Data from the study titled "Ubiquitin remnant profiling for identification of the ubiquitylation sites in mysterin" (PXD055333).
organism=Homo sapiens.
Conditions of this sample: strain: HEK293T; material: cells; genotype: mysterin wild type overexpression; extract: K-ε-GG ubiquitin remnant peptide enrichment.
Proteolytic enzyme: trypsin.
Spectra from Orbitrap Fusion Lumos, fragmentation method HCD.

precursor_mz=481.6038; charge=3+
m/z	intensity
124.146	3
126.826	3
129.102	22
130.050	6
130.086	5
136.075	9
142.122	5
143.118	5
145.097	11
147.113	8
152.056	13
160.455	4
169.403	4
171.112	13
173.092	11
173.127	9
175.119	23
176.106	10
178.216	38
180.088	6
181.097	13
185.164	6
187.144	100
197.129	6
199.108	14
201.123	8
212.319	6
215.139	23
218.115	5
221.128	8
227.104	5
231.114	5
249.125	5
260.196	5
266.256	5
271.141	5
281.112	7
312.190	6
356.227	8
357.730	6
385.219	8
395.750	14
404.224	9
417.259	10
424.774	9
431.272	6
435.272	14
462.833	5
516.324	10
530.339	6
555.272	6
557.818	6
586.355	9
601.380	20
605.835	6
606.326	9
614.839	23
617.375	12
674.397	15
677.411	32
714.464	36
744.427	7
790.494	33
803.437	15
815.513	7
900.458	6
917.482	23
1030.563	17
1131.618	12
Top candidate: TIPTLNEGTVK[GG]R 0.99
Mods: a diglycine remnant of ubiquitin on K11; Elemental formula: C61H107N19O21; Calculated mass: 1441.7889 Da; Precursor error: +0.5 ppm; Share of listed intensity explained: 38%; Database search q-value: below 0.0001; From protein: E3 ISG15--protein ligase HERC5 (HERC5, Q9UII4); Position in protein: 387-398; Organism: Homo sapiens; Order not fixed by the main ion series: T1-I2
Fragment assignments: 187.144: a2; 215.139: b2; 614.839: y10++; 175.119: y1; 917.482: y7; 1030.563: y8; 674.397: y5; 803.437: y6; 1131.618: y9; 617.375: y4; 516.324: y3; 417.259: y2; 606.326: y10-NH3++; 605.835: y10-H2O++; 312.190: b3; 197.129: b2-H2O; 900.458: y7-NH3